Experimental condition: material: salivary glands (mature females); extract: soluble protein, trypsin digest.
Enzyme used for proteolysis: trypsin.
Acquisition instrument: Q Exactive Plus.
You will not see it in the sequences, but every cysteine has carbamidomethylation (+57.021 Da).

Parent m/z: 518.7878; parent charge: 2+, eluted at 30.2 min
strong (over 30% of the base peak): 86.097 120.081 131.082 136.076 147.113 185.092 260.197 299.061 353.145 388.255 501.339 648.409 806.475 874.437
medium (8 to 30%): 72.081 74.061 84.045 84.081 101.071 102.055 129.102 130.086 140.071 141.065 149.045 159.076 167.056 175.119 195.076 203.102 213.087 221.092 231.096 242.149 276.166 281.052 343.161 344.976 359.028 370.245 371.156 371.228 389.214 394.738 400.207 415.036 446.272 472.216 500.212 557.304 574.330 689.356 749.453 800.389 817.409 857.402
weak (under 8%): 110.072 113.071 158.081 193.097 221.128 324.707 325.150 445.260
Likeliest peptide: ETGTFIQLK
ID confidence: 99%
Mods: none
Precursor mass error: +1.0 ppm
Explained intensity: 47%
Backbone bonds with an ion: 7 of 8
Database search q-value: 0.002
Observed mass: 1035.561 Da
Order not fixed by the main ion series: E1-T2
Fragment assignments: imm. T 74.06, imm. E-H2O 84.05, imm. K-NH3 84.08, imm. L/I 86.10, imm. Q 101.07, a(1) 102.06, imm. F 120.08, y(1)-H2O 129.10, y(1)-NH3 130.09, y(1) 147.11, a(2) 203.10, b(2)-H2O 213.09, b(2) 231.10, y(2) 260.20, y(5)++ 324.71, y(3)-H2O 370.25, b(4)-H2O 371.16, y(3)-NH3 371.23, y(3) 388.26, y(7)-H2O++ 394.74, y(8)-H2O++ 445.26, y(4) 501.34, y(5) 648.41, y(6) 749.45, y(7) 806.48